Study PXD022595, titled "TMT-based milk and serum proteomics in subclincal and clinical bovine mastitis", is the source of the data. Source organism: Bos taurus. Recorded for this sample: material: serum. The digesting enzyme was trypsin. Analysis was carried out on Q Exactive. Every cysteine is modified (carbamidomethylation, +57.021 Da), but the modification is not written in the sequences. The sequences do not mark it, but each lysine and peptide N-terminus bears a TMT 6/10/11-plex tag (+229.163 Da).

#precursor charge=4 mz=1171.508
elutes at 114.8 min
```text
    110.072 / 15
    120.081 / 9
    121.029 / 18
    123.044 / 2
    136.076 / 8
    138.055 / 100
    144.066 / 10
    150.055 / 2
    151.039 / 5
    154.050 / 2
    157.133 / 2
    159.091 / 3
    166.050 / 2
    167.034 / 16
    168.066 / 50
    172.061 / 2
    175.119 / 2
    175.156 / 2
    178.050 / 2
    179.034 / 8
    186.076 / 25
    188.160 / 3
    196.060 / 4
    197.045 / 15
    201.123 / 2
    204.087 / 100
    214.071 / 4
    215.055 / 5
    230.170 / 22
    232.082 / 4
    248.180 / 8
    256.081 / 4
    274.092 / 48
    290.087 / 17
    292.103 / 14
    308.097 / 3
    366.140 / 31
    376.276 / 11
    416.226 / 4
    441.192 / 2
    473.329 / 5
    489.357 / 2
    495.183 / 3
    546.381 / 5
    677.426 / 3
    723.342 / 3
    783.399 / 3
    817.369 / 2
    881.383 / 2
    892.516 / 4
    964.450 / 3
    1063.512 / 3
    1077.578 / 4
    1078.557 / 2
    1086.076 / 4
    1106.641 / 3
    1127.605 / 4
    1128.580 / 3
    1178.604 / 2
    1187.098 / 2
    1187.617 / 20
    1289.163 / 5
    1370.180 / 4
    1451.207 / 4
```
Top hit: SNYELN[Glycan:HexNAc4Hex5NeuAc2NeuGc1]DTLSQMGIK
Confidence: 0.90
Lower-ranked matches: none
Mods: an N-glycan of composition HexNAc4Hex5NeuAc2NeuGc1 on N6; Monoisotopic mass: 4681.9973 Da; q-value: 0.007; Residues whose order the peaks leave open: S1-E4, L5-D7, T8-L9, S10-Q11
Fragment ions: 376.276 is y1, 489.357 is y2, 546.381 is y3, 677.426 is y4, 892.516 is y6, 1106.641 is y8, 723.342 is b4, 138.055 is HexNAc fragment, 144.066 is HexNAc fragment, 168.066 is HexNAc-2H2O, 186.076 is HexNAc-H2O, 204.087 is HexNAc, 274.092 is NeuAc-H2O, 290.087 is NeuGc-H2O, 292.103 is NeuAc, 308.097 is NeuGc, 366.140 is HexHexNAc, 1086.076 is Y0^2+, 1187.617 is Y1^2+, 1289.163 is Y2^2+, 1370.180 is Y3^2+, 1451.207 is Y4^2+, 201.123 is int. LS, 136.076 is immonium Y, 230.170 is tag ion